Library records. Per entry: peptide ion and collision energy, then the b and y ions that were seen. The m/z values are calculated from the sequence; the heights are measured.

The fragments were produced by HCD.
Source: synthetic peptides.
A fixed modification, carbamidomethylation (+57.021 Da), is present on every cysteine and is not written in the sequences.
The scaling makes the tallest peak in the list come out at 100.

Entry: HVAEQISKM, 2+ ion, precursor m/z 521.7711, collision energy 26
<peaks>
150.058,"9" = y1
237.135,"69" = b2
278.153,"21" = y2
308.172,"4" = b3
365.185,"20" = y3
383.198,"4" = b7^2+
437.214,"11" = b4
447.246,"8" = b8^2+
478.269,"3" = y4
565.273,"21" = b5
606.328,"4" = y5
678.357,"52" = b6
735.371,"9" = y6
765.389,"58" = b7
806.408,"100" = y7
893.484,"9" = b8
905.476,"32" = y8
</peaks>

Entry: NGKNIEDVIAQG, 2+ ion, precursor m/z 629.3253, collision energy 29
<peaks>
204.098,"57" = y2
275.135,"35" = y3
300.167,"6" = b3
386.185,"16" = b7^2+
388.219,"8" = y4
435.719,"33" = b8^2+
492.261,"18" = b9^2+
527.294,"10" = b5
527.780,"7" = b10^2+
656.336,"12" = b6
771.363,"31" = b7
870.432,"100" = b8
983.516,"34" = b9
1054.553,"34" = b10
</peaks>

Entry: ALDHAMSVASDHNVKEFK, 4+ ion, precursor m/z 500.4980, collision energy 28
<peaks>
147.113,"8" = y1
185.128,"6" = b2
294.181,"21" = y2
363.666,"3" = b7^2+
368.521,"2" = y9^3+
392.200,"13" = y10^3+
423.224,"4" = y3
425.223,"2" = y11^3+
437.214,"6" = b4
451.248,"25" = y7^2+
492.234,"2" = b10^2+
508.251,"13" = b5
508.762,"8" = y8^2+
551.319,"5" = y4
552.278,"45" = y9^2+
567.279,"9" = y15^3+
587.796,"100" = y10^2+
605.621,"27" = y16^3+
637.330,"18" = y11^2+
639.292,"13" = b6
643.316,"15" = y17^3+
650.387,"3" = y5
680.846,"20" = y12^2+
724.833,"4" = b14^2+
726.324,"34" = b7
746.367,"5" = y13^2+
764.430,"7" = y6
781.885,"7" = y14^2+
825.392,"7" = b8
901.489,"3" = y7
1103.548,"2" = y9
</peaks>

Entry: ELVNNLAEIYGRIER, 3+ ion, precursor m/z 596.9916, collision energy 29
<peaks>
175.119,"5" = y1
243.134,"16" = b2
397.219,"4" = y6^2+
453.761,"7" = y7^2+
518.283,"11" = y8^2+
553.801,"46" = y9^2+
610.343,"28" = y10^2+
667.365,"36" = y11^2+
724.386,"100" = y12^2+
773.920,"69" = y13^2+
830.462,"3" = y14^2+
</peaks>

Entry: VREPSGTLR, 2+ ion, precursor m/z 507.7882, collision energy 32
<peaks>
175.119,"79" = y1
256.177,"17" = b2
385.219,"23" = b3
446.272,"7" = y4
458.254,"7" = y8^2+
533.304,"9" = y5
569.304,"6" = b5
626.326,"8" = b6
630.357,"100" = y6
727.373,"33" = b7
759.400,"63" = y7
840.457,"26" = b8
</peaks>

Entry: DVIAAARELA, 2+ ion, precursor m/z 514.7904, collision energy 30
<peaks>
203.139,"2" = y2
215.103,"53" = b2
328.187,"23" = b3
399.224,"8" = b4
407.743,"6" = y8^2+
470.261,"2" = b5
488.283,"6" = y4
559.320,"22" = y5
630.357,"61" = y6
701.394,"100" = y7
814.478,"42" = y8
826.442,"12" = b8
</peaks>

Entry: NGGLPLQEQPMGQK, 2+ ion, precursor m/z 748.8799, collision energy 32
<peaks>
147.113,"5" = y1
172.072,"52" = b2
229.093,"100" = b3
332.193,"8" = y3
342.177,"13" = b4
463.233,"3" = y4
473.227,"2" = y8^2+
529.769,"2" = y9^2+
560.286,"54" = y5
578.295,"35" = y10^2+
634.837,"2" = y11^2+
688.345,"7" = y6
691.858,"2" = y13^2+
817.387,"16" = y7
937.474,"1" = b9
945.446,"18" = y8
1058.530,"10" = y9
1155.583,"88" = y10
1268.667,"2" = y11
</peaks>

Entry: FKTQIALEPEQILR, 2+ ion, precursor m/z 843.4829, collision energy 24
<peaks>
276.171,"38" = b2
377.218,"8" = b3
499.287,"8" = y8^2+
505.277,"8" = b4
618.361,"31" = b5
689.398,"23" = b6
755.441,"85" = y6
769.949,"15" = y13^2+
802.482,"31" = b7
884.484,"54" = y7
931.525,"38" = b8
997.568,"46" = y8
1068.605,"100" = y9
1181.689,"31" = y10
1309.747,"15" = y11
1410.795,"46" = y12
</peaks>